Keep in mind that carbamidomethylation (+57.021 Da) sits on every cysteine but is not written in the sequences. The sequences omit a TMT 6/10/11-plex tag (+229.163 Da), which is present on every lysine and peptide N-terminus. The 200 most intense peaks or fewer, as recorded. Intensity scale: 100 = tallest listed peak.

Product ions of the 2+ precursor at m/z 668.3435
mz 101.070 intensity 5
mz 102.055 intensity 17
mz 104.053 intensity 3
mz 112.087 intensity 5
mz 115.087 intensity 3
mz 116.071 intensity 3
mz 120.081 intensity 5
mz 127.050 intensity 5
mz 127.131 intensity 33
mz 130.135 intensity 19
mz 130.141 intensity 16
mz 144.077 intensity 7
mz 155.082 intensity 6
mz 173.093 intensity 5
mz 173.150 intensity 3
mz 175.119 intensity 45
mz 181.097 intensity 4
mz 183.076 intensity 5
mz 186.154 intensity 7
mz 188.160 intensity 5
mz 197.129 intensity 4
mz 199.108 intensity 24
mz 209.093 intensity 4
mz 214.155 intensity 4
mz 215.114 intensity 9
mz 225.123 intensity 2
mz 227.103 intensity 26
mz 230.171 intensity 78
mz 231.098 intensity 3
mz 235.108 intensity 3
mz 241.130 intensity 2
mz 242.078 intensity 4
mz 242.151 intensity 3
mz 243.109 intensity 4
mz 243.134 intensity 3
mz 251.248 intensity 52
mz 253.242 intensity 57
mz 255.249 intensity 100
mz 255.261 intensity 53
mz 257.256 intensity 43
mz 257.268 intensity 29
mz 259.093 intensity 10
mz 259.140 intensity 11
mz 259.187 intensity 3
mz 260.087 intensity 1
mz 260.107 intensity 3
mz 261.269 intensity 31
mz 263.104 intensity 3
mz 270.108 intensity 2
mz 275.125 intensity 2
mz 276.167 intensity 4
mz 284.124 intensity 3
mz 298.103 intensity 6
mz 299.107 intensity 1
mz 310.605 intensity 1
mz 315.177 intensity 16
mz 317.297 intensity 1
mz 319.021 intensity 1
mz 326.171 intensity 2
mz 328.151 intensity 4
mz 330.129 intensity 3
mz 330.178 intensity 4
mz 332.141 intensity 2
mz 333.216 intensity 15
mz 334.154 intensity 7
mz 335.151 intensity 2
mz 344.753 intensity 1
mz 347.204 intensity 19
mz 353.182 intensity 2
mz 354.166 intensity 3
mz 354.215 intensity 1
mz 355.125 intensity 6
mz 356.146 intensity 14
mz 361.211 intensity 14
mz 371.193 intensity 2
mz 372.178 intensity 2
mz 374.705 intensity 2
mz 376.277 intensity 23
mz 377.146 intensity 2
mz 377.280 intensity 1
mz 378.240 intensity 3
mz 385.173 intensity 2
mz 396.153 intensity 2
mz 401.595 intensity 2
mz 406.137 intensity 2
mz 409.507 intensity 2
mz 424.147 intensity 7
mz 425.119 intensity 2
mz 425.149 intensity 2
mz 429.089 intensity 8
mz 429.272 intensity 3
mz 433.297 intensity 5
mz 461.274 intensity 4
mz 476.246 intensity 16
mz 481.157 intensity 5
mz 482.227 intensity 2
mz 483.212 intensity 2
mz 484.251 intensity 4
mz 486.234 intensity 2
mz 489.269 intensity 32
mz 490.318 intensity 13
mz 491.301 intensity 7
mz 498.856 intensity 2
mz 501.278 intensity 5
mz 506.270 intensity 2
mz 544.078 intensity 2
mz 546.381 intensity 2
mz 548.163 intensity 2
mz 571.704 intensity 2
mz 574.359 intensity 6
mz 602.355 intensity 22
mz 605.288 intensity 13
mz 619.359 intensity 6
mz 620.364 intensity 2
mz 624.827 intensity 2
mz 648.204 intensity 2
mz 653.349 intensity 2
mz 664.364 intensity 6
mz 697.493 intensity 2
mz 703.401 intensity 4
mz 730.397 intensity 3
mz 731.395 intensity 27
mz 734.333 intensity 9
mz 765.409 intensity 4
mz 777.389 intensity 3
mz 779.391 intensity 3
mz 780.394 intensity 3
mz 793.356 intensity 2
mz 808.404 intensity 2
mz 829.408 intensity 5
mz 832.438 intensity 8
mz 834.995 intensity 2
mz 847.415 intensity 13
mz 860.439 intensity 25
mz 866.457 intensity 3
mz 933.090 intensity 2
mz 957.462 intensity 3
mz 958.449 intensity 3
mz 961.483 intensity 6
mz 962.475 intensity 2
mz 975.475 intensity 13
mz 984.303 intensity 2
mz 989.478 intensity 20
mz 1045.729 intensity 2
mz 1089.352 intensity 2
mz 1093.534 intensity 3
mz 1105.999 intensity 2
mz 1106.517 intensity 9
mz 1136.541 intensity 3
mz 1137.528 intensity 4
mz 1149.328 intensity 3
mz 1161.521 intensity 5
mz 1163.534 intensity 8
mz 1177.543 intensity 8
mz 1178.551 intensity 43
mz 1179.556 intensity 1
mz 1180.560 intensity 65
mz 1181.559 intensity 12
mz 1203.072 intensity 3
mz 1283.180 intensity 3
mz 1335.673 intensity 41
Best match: MQLEEEATR
Probability: 99%
Modifications: only the fixed ones; Molecular formula: C52[13C]4H95N14[15N]O20S; Precursor error: +1.6 ppm; Backbone bonds with an ion: 8 of 8; Protein's organism: Cyprinodon variegatus; Measured neutral mass: 1334.672 Da; Residues the ladder does not order: none
Interpreted peaks: y1 +R 175.119, y2 +T 276.167, y3 +A 347.204, y4 +E 476.246, y5 +E 605.288, y6 +E 734.333, y7 +L 847.415, y8 +Q 975.475, b1 +M 361.211, b2 +Q 489.269, b3 +L 602.355, b4 +E 731.395, b5 +E 860.439, b6 +E 989.478, y2-NH3 259.140, y3-NH3 330.178, y7-H2O 829.408, y8-H2O 957.462, y8-NH3 958.449, a1 333.216, a2 461.274, a3 574.359, a4 703.401, a6 961.483, prec 1335.673, int EEA 330.129, int QLE-H2O 353.182, int LEE-H2O 354.166, int QLE 371.193, int LEE 372.178, imm(Q) 101.070, imm(E) 102.055, imm(M) 104.053, imm(R-NH3) 112.087, cleaved tag 230.171, reporter ion 127.131, reporter ion 130.135, reporter ion 130.141

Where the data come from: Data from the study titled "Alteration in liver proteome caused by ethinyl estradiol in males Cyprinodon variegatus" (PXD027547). The analysed material came from Cyprinodon variegatus. The sample: run type: fraction series; material: liver; sex: male; TMT mix: 5 ethinyl estradiol 100 ng/L pools and 5 solvent control (DMSO) pools; time: 7 days exposure. Proteolysis: trypsin. Tandem mass spectra were obtained on LTQ Orbitrap Elite.